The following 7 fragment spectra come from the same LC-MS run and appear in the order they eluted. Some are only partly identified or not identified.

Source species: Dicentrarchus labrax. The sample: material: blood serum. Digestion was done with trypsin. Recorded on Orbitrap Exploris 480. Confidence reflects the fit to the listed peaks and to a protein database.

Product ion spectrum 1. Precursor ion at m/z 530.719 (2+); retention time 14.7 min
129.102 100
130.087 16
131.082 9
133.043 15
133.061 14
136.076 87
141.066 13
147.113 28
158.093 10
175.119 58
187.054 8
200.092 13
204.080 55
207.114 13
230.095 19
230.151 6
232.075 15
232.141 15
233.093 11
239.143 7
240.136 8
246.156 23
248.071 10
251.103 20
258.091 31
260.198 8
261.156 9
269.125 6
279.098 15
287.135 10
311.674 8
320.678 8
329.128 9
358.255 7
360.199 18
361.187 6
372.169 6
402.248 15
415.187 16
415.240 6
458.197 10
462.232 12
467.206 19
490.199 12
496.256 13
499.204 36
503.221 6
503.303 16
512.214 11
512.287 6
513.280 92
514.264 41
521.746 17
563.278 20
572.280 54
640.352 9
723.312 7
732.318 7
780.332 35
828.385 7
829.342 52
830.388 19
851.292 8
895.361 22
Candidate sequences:
1. C[Carbamidomethyl]APC[Carbamidomethyl]PN[Deamidated]NAR - 0.80
2. C[Carbamidomethyl]APC[Carbamidomethyl]PNN[Deamidated]AR - 0.20
Annotation (first sequence): 133.043 = a1, 158.093 = y1-NH3, 175.119 = y1, 204.080 = a2, 232.075 = b2, 246.156 = y2, 329.128 = b3, 360.199 = y3, 415.187 = y7^2, 458.197 = y4-NH3, 572.280 = y5

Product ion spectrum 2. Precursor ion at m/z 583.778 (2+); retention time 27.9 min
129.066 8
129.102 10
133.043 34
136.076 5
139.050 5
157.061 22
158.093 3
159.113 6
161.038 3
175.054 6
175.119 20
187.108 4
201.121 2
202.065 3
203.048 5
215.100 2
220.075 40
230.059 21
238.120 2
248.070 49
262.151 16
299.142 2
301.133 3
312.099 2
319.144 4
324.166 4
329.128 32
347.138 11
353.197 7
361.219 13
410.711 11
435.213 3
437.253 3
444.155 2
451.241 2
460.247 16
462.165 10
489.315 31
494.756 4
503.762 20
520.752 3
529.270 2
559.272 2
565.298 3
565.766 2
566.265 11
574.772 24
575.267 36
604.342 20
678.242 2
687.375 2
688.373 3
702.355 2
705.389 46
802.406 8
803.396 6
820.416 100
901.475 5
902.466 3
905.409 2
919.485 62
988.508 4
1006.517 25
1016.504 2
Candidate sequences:
1. C[Carbamidomethyl]SVDTDKVSR - 0.99
Annotation: 133.043 = a1, 158.093 = y1-NH3, 159.113 = internal SV-CO, 175.119 = y1, 187.108 = internal SV, 220.075 = a2, 230.059 = b2-H2O, 248.070 = b2, 262.151 = y2, 319.144 = a3, 329.128 = b3-H2O, 347.138 = b3, 353.197 = y6^2, 361.219 = y3, 410.711 = y7^2, 444.155 = b4-H2O, 451.241 = y8-H2O^2, 460.247 = y8^2, 462.165 = b4, 489.315 = y4, 494.756 = y9-H2O^2, 503.762 = y9^2, 574.772 = precursor-H2O^2, 575.267 = precursor-NH3^2, 604.342 = y5, 678.242 = b6, 687.375 = y6-H2O, 705.389 = y6, 802.406 = y7-H2O, 803.396 = y7-NH3, 820.416 = y7, 901.475 = y8-H2O, 902.466 = y8-NH3, 905.409 = b8, 919.485 = y8, 988.508 = y9-H2O, 1006.517 = y9

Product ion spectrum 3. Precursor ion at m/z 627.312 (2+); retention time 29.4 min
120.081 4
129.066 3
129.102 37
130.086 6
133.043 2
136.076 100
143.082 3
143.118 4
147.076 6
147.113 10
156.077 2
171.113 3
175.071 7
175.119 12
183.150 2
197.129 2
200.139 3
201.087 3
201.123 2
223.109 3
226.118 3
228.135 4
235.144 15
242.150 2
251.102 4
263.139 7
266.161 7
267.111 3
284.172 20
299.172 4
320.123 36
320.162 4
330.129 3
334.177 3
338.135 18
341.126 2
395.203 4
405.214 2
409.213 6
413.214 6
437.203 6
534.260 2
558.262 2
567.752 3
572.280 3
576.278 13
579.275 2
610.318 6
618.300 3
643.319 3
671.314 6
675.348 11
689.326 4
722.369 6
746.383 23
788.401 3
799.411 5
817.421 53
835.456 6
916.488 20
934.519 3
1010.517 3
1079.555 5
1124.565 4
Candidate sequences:
1. SSYVAAVYEHK - 0.99
Annotation: 129.102 = y1-H2O, 130.086 = y1-NH3, 136.076 = imm Y, 143.082 = internal AA, 143.118 = internal VA-CO, 147.076 = a2, 147.113 = y1, 171.113 = internal VA, 175.071 = b2, 223.109 = internal SY-CO, 235.144 = internal YV-CO, 242.150 = internal VAA, 251.102 = internal SY, 263.139 = internal YV, 266.161 = y2-H2O, 267.111 = internal EH, 284.172 = y2, 320.123 = b3-H2O, 334.177 = internal YVA, 338.135 = b3, 395.203 = y3-H2O, 405.214 = internal YVAA, 409.213 = y7^2, 413.214 = y3, 437.203 = b4, 558.262 = y4-H2O, 576.278 = y4, 579.275 = b6, 675.348 = y5, 746.383 = y6, 799.411 = y7-H2O, 817.421 = y7, 916.488 = y8, 1079.555 = y9

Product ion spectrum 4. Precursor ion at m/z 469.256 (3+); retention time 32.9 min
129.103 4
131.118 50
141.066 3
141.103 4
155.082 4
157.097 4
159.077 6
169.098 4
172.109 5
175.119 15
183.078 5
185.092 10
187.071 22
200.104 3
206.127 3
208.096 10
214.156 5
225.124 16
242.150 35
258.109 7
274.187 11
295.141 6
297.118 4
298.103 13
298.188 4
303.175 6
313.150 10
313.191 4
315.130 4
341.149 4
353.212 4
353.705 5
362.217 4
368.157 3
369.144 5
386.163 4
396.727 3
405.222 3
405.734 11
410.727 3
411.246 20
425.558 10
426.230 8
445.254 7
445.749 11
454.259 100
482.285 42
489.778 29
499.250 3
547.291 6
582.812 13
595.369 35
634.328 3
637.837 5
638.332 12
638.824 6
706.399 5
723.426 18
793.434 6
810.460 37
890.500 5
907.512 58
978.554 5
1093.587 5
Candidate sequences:
1. LQADAPSQLAHVR - 0.99
Annotation: 141.103 = internal AP-CO, 157.097 = internal PS-CO, 159.077 = internal AD-CO, 169.098 = internal AP, 172.109 = internal QA-CO, 175.119 = y1, 185.092 = internal PS, 187.071 = internal AD, 200.104 = internal QA, 206.127 = y3^2, 214.156 = a2, 225.124 = b2-NH3, 242.150 = b2, 258.109 = internal ADA, 274.187 = y2, 295.141 = internal PSQ-H2O, 298.188 = y5^2, 313.150 = internal PSQ, 313.191 = b3, 315.130 = internal QAD, 353.705 = y6-NH3^2, 362.217 = y6^2, 396.727 = y7-H2O^2, 405.734 = y7^2, 411.246 = y3, 445.254 = y8-H2O^2, 445.749 = y8-NH3^2, 454.259 = y8^2, 482.285 = y4, 489.778 = y9^2, 499.250 = b5, 547.291 = y10^2, 582.812 = y11^2, 595.369 = y5, 634.328 = internal PSQLAH, 637.837 = y12-H2O^2, 638.332 = y12-NH3^2, 706.399 = y6-NH3, 723.426 = y6, 793.434 = y7-NH3, 810.460 = y7, 907.512 = y8, 978.554 = y9, 1093.587 = y10

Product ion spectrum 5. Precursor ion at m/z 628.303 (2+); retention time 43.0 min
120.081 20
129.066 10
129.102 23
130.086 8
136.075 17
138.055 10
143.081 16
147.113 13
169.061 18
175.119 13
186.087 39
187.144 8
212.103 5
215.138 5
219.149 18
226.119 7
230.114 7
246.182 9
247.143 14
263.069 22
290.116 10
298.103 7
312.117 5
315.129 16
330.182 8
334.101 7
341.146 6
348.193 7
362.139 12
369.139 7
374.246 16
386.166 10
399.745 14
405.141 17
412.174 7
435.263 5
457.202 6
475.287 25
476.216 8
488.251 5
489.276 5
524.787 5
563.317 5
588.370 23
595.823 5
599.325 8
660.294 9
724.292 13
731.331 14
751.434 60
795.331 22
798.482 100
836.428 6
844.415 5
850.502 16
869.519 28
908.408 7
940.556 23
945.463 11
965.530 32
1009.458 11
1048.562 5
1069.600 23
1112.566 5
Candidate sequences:
1. VFTLAGDM[Oxidation]ETR - 0.85
Annotation: 120.081 = imm F, 175.119 = y1, 219.149 = a2, 247.143 = b2, 330.182 = b3-H2O, 348.193 = b3, 660.294 = y6-CH4SO, 724.292 = y6, 731.331 = y7-CH4SO, 795.331 = y7, 844.415 = y8-CH4SO, 908.408 = y8, 945.463 = y9-CH4SO, 1009.458 = y9

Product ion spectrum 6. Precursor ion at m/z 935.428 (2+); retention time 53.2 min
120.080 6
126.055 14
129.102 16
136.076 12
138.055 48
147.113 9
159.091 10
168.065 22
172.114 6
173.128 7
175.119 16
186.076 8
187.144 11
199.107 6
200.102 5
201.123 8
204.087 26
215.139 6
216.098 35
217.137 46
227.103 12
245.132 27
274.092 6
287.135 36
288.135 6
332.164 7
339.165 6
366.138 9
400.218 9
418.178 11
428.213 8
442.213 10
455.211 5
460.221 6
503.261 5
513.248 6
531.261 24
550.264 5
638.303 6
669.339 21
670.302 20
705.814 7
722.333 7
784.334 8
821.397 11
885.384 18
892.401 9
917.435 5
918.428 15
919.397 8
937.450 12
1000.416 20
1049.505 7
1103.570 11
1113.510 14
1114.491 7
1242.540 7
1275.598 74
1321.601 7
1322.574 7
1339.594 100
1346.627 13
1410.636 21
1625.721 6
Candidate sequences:
1. MISQAPELDTAM[Dioxidation]NFNR - 0.90
Annotation: 120.080 = imm F, 173.128 = internal IS-CO, 175.119 = y1, 199.107 = internal PE-CO, 200.102 = internal QA, 201.123 = internal IS, 216.098 = internal SQ, 217.137 = a2, 227.103 = internal PE, 245.132 = b2, 287.135 = internal SQA, 332.164 = b3, 400.218 = internal ISQA, 442.213 = b4-H2O, 455.211 = internal PELD, 460.221 = b4, 503.261 = a5, 513.248 = b5-H2O, 531.261 = b5, 670.302 = y11^2, 705.814 = y12^2, 784.334 = y6, 885.384 = y7, 1000.416 = y8, 1113.510 = y9, 1242.540 = y10, 1321.601 = y11-H2O, 1322.574 = y11-NH3, 1339.594 = y11, 1410.636 = y12, 1625.721 = y14

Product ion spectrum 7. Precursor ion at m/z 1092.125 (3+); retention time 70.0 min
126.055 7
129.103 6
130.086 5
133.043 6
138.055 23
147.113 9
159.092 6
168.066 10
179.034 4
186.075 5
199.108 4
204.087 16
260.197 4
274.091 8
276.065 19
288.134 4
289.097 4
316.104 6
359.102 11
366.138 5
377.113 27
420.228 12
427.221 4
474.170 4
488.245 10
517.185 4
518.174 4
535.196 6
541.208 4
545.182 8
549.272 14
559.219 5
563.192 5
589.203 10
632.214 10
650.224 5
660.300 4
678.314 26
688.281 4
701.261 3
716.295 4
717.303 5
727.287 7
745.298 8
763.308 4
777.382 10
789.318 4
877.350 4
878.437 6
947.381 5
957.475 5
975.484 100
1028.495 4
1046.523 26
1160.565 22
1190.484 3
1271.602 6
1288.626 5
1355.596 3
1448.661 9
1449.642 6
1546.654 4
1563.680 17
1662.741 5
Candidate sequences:
1. C[Carbamidomethyl]DTWSINSM[Oxidation]GADGTTVDC[Carbamidomethyl]RN[Deamidated]APAVEEC[Carbamidomethyl]LK - 0.85
Annotation: 129.103 = y1-H2O, 130.086 = y1-NH3, 133.043 = a1, 147.113 = y1, 159.092 = imm W, 260.197 = y2, 276.065 = b2, 359.102 = b3-H2O, 377.113 = b3, 420.228 = y3, 535.196 = a4, 545.182 = b4-H2O, 549.272 = y4, 563.192 = b4, 632.214 = b5-H2O, 650.224 = b5, 660.300 = y5-H2O, 678.314 = y5, 745.298 = b6-H2O, 763.308 = b6, 777.382 = y6, 877.350 = b7, 1449.642 = y26^2